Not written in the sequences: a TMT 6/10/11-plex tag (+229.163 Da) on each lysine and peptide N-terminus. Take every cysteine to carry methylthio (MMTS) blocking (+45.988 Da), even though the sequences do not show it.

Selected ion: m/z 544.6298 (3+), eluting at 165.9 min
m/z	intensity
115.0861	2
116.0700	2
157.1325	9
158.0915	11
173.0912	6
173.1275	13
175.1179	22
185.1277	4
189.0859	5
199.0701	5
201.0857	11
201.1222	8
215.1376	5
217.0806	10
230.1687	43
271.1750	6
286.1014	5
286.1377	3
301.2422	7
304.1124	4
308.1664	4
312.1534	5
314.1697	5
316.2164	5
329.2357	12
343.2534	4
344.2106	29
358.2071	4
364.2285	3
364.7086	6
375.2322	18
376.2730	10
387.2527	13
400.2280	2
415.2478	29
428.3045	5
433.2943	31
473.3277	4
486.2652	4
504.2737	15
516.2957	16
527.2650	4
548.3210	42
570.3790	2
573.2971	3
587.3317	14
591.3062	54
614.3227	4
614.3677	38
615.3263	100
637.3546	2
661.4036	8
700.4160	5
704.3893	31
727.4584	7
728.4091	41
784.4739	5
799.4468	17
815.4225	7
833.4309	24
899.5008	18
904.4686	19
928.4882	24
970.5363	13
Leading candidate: NAEALAELSESLR
ID confidence: confident, 99%
Next best: -
Molecular formula: C66[13C]4H119N18[15N]O25
Error: -3.3 ppm
Share of listed intensity explained: 72%
Bond coverage: 10 of 12
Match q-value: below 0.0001
Order taken from the database: E3-A4, S11-L12
Annotation:
y1 +R	175.1179
y3 +SL	375.2322
y4 +E	504.2737
y5 +S	591.3062
y6 +L	704.3893
y7 +E	833.4309
y8 +A	904.4686
b1 +N	344.2106
b2 +A	415.2478
b4 +EA	615.3263
b5 +L	728.4091
b6 +A	799.4468
b7 +E	928.4882
y1-NH3	158.0915
y2-NH3	271.1750
y3-NH3	358.2071
y4-H2O	486.2652
y5-H2O	573.2971
y7-H2O	815.4225
b3-NH3	527.2650
a1	316.2164
a2	387.2527
a3	516.2957
a4	587.3317
a5	700.4160
AL-CO internal	157.1325
AE-CO internal	173.0912
LS-CO internal	173.1275
AL internal	185.1277
SE-CO internal	189.0859
SE-H2O internal	199.0701
AE internal	201.0857
LS internal	201.1222
SE internal	217.0806
SES-H2O internal	286.1014
SES internal	304.1124
EAL internal	314.1697
intact tag	230.1687
Apparently also in the isolation window: VVDALGNAIDGK (3+, m/z 543.99): y1 376.2730, b2 428.3045, y2 433.2943, y3 548.3210, b4 614.3677, y4 661.4036, b6 784.4739

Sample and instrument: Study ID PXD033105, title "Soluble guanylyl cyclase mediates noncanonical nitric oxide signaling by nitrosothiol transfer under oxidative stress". Species listed for the study: Mus musculus and Rattus norvegicus. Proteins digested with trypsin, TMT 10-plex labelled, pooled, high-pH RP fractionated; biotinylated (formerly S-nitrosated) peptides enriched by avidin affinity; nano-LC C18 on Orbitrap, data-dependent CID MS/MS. enzyme=trypsin. The mass spectrometer was Q Exactive HF.